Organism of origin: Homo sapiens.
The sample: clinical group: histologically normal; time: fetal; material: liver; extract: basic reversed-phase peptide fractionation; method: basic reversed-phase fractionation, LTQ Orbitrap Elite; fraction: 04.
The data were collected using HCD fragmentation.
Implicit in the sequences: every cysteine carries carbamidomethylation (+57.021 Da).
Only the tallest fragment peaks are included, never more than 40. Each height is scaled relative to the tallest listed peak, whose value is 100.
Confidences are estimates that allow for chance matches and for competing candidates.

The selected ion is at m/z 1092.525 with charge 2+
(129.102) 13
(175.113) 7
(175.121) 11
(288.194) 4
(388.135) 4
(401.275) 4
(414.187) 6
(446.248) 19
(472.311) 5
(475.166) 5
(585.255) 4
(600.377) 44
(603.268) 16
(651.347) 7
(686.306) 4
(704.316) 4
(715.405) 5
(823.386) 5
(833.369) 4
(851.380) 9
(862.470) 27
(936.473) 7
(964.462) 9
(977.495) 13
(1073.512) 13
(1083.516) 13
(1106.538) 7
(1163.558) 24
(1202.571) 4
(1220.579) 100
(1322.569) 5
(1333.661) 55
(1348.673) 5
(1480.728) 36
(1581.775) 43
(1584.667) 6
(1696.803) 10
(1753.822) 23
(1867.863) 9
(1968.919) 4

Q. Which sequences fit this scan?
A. KSTNGDTFLGGEDFDQALLR
Conf.: 99%

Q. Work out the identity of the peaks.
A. 600.377 [y5]; 715.405 [y6]; 862.470 [y7]; 977.495 [y8]; 1106.538 [y9]; 1163.558 [y10]; 1220.579 [y11]; 1333.661 [y12]; 1480.728 [y13]; 1581.775 [y14]; 1696.803 [y15]; 1753.822 [y16]; 1867.863 [y17]; 1968.919 [y18]; 603.268 [b6]; 704.316 [b7]; 851.380 [b8]; 964.462 [b9]; 1322.569 [b13]; 1584.667 [b15]; 1202.571 [y11-H2O]; 585.255 [b6-H2O]; 686.306 [b7-H2O]; 833.369 [b8-H2O]; 823.386 [a8]; 936.473 [a9]; 1083.516 [precursor-H2O++]

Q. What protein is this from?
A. Stress-70 protein, mitochondrial (HSPA9, P38646), residues 265 to 284.